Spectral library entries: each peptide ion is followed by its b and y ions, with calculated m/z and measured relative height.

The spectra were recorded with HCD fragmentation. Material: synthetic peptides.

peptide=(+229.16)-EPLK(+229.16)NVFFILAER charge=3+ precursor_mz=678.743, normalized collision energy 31
175.119,525 "y1"
304.162,20 "y2"
359.213,565 "b1"
375.199,40 "y3"
463.807,161 "b4(2+)"
488.283,50 "y4"
520.829,212 "b5(2+)"
569.350,30 "b3"
570.363,404 "b6(2+)"
601.367,61 "y5"
643.897,313 "b7(2+)"
717.431,434 "b8(2+)"
733.440,61 "y10(2+)"
748.435,121 "y6"
773.974,434 "b9(2+)"
789.982,20 "y11(2+)"
830.516,282 "b10(2+)"
838.508,999 "y12(2+)"
866.034,202 "b11(2+)"
895.504,232 "y7"
930.555,323 "b12(2+)"
994.572,61 "y8"
1108.615,81 "y9"

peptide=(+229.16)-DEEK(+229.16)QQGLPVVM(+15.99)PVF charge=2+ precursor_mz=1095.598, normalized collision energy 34
166.086,40 "y1"
265.155,50 "y2"
345.197,60 "b1"
362.207,240 "y3"
474.240,30 "b2"
509.243,70 "y4"
603.282,40 "b3"
637.343,320 "b7(2+)"
693.885,999 "b8(2+)"
742.411,240 "b9(2+)"
791.946,629 "b10(2+)"
804.432,40 "y7"
841.480,390 "b11(2+)"
914.998,170 "b12(2+)"
960.540,50 "b4"
1013.058,20 "b14(2+)"
1088.599,60 "b5"
1216.657,60 "b6"
1273.679,140 "b7"
1386.763,240 "b8"
1483.816,10 "b9"
1582.884,60 "b10"
1681.953,50 "b11"

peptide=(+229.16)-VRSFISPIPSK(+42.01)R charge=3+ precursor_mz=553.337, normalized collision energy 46
175.119,470 "y1"
243.174,270 "b2(2+)"
265.158,70 "y4(2+)"
286.690,170 "b3(2+)"
329.239,100 "b1"
345.224,80 "y2"
360.224,200 "b4(2+)"
416.766,80 "b5(2+)"
432.257,160 "y3"
460.282,280 "b6(2+)"
508.808,120 "b7(2+)"
529.309,999 "y4"
565.350,60 "b8(2+)"
642.393,100 "y5"
719.440,130 "b4"
739.446,300 "y6"
742.445,50 "b11(2+)"
826.478,110 "y7"
832.524,60 "b5"
919.556,80 "b6"

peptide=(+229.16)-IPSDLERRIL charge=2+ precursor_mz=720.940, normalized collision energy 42
132.102,10 "y1"
245.186,20 "y2"
343.254,999 "b1"
343.719,30 "y5(2+)"
400.261,80 "y6(2+)"
401.287,210 "y3"
440.307,20 "b2"
501.291,10 "y8(2+)"
520.801,40 "b7(2+)"
527.339,20 "b3"
549.817,200 "y9(2+)"
557.388,250 "y4"
598.851,100 "b8(2+)"
642.366,390 "b4"
655.393,70 "b9(2+)"
686.431,50 "y5"
755.450,60 "b5"
799.515,300 "y6"
884.493,100 "b6"
914.542,20 "y7"
1001.574,10 "y8"
1040.594,30 "b7"
1098.627,270 "y9"

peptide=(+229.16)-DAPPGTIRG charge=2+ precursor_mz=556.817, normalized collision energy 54
232.140,80 "y2"
345.197,999 "b1"
416.234,689 "b2"
513.287,150 "b3"
600.346,60 "y6"
667.361,90 "b5"
697.399,30 "y7"
768.436,80 "y8"